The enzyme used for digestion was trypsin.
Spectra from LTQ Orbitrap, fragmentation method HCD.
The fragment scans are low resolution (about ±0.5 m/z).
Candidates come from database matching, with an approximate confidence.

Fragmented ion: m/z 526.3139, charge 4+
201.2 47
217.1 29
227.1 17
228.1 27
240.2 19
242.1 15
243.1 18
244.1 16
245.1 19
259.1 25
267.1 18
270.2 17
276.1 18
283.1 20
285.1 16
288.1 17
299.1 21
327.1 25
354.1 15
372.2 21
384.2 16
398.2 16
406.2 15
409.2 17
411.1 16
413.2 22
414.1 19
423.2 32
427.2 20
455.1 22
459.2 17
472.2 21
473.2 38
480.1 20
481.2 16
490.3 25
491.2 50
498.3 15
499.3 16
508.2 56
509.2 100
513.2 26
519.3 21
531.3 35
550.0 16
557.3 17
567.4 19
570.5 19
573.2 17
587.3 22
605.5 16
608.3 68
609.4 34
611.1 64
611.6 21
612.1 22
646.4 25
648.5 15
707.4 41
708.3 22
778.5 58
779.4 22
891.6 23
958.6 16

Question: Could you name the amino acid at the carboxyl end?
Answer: It is arginine (R).

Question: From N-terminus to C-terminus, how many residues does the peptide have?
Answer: It contains 20 residues.

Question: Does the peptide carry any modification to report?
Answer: The answer is no.

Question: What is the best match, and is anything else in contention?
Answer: ASLGKVGVKEELLAVGKFTR (prob. 99%)

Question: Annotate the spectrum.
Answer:
y(2)	276.1
y(3)	423.2
y(5)	608.3
y(6)	707.4
y(7)	778.5
y(8)	891.6
y(10)++	567.4
y(17)+++	611.1
b(11)++	550.0
y(3)-NH3	406.2
y(5) isotope	609.4
y(6) isotope	708.3
y(7) isotope	779.4

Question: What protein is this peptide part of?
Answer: Proliferation marker protein Ki-67 (MKI67, P46013), residues 1027 to 1046.